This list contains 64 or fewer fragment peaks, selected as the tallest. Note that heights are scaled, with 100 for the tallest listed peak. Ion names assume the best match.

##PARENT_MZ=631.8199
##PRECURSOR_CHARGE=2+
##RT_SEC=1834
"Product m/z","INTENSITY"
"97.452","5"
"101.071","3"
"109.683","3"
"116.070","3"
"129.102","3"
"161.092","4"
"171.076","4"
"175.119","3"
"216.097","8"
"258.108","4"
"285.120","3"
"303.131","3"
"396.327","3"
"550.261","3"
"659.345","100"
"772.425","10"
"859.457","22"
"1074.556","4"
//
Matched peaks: 175.12 = y1+ +R | 659.35 = y6+ | 772.43 = y7+ +L | 859.46 = y8+ +S | 1074.56 = y10+ +SQ | 171.08 = b2-H2O+ | 258.11 = b3-H2O+ | 161.09 = a2+ | 216.10 = internal SQ | 285.12 = internal SQS-H2O | 303.13 = internal SQS | 101.07 = imm(Q)
Candidate: STSQSLPASQTR
How sure: 0.90
PTMs: none; Chemical formula: C50H87N17O21; Monoisotopic mass: 1261.6262 Da; Precursor mass error: -0.8 ppm; Matched intensity: 90%; Cleavages seen: 5 of 11; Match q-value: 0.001; Precursor neutral mass: 1261.625 Da

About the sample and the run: Enzymatic digestion was performed using trypsin. The data come from Q Exactive Plus.